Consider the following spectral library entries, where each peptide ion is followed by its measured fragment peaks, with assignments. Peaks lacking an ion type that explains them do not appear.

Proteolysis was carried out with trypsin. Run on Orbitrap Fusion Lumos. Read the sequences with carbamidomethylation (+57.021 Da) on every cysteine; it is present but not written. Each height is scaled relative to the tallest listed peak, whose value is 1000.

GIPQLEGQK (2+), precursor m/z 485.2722
(101.071,19) imm. Q, (129.102,104) y1-H2O, (130.086,28) y1-NH3, (143.118,304) a2, (147.113,62) y1,
(171.112,36) b2, (183.149,253) internal IP-CO, (198.124,33) internal PQ-CO, (211.144,56) internal IP, (226.118,151) internal PQ,
(268.164,49) b3, (332.192,71) y3, (339.201,53) internal IPQ, (428.215,15) internal QLEG, (443.223,15) y4-H2O,
(461.233,76) y4, (468.244,47) internal PQLE, (557.293,14) y5-NH3, (574.318,254) y5, (653.326,28) internal PQLEGQ,
(684.361,21) y6-H2O, (685.350,101) y6-NH3, (702.370,174) y6, (782.404,143) y7-NH3, (799.429,1000) y7
Certainty: high, 99%

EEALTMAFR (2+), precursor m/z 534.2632
(102.055,43) a1, (120.081,27) imm. F, (157.133,60) internal AL-CO, (175.119,110) y1, (185.128,29) internal AL,
(215.138,36) internal LT, (231.097,195) a2, (241.082,139) b2-H2O, (259.092,152) b2, (268.165,29) internal ALT-H2O,
(286.175,34) internal ALT, (304.129,27) internal TMA, (305.161,46) y2-NH3, (312.118,140) b3-H2O, (322.187,74) y2,
(330.129,84) b3, (376.195,37) y3-NH3, (393.223,191) y3, (524.263,380) y4, (526.248,63) b5-H2O,
(608.286,31) y5-NH3, (625.311,1000) y5, (720.379,36) y6-H2O, (738.394,315) y6, (791.423,75) y7-H2O,
(809.432,514) y7
Certainty: high, 99%

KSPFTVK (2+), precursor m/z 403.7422
(120.081,155) imm. F, (129.102,1000) y1-H2O, (130.086,206) y1-NH3, (147.112,280) y1, (198.124,57) b2-H2O,
(199.108,59) b2-NH3, (216.134,55) b2, (217.133,85) internal PF-CO, (245.127,124) internal PF, (246.180,104) y2,
(296.178,98) y5++, (328.165,214) internal PFT-H2O, (346.176,308) internal PFT, (347.228,200) y3, (395.229,57) precursor-NH3++,
(433.204,80) internal SPFT, (445.245,63) internal PFTV, (494.291,86) y4, (573.339,50) y5-H2O, (591.349,495) y5,
(660.370,88) b6, (678.382,378) y6
Certainty: high, 99%

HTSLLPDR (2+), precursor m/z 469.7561
(110.071,1000) imm. H, (158.091,25) y1-NH3, (175.119,337) y1, (211.119,68) a2, (221.103,34) b2-H2O,
(239.113,264) b2, (370.171,203) y3-NH3, (387.198,125) y3, (421.215,39) b4-H2O, (439.231,39) b4,
(500.282,63) y4, (534.300,32) b5-H2O, (613.363,92) y5, (682.384,25) y6-H2O, (700.396,643) y6,
(783.435,49) y7-H2O, (801.443,585) y7, (938.504,160) precursor
Certainty: high, 99%

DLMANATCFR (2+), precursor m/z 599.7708
(104.053,217) imm. M, (120.081,226) imm. F, (175.090,86) internal MA-CO, (175.118,78) y1, (201.123,763) a2,
(203.085,58) internal MA, (229.118,480) b2, (317.127,45) internal MAN, (322.187,53) y2, (360.158,145) b3,
(465.190,48) y3-NH3, (482.217,107) y3, (566.238,27) y4-NH3, (583.265,312) y4, (654.302,308) y5,
(751.317,77) y6-NH3, (768.344,763) y6, (822.356,113) y7-NH3, (839.381,1000) y7, (953.396,56) y8-NH3,
(970.421,481) y8
Certainty: high, 99%